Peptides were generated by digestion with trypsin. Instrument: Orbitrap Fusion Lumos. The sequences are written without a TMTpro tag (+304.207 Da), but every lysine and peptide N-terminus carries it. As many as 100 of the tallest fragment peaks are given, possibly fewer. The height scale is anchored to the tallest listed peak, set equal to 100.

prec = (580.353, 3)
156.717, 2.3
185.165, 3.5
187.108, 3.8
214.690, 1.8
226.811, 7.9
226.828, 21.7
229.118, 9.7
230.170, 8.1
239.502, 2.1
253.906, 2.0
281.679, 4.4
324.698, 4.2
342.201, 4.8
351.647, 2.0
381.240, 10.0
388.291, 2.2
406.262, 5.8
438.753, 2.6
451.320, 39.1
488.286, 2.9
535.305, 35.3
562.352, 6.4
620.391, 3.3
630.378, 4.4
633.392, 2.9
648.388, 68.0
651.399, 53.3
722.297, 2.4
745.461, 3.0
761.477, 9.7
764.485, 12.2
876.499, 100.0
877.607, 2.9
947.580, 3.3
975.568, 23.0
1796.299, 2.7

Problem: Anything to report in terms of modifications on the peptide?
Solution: Yes, deamidation on Q2.

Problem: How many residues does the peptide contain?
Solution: It has 10 residues.

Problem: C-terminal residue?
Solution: Lysine (K).

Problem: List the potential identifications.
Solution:
1. TQ[+0.9840]LIDVIAEK - 0.99

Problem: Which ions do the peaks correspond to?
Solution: internal-ID 229.118; y2-H2O^2 281.679; internal-LID 342.201; b1 406.262; y1 451.320; b2 535.305; y2-H2O 562.352; a3 620.391; b3-H2O 630.378; y3-H2O 633.392; b3 648.388; y3 651.399; b4 761.477; y4 764.485; b5 876.499; b6 975.568

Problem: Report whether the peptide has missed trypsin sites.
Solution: Zero.

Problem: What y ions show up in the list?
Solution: y1, y3 and y4.

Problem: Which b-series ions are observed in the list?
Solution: b1, b2, b3, b4, b5 and b6.

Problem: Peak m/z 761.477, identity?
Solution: The ion at m/z 761.477 is b4, corresponding to the first 4 residues (TQLI), charge 1+.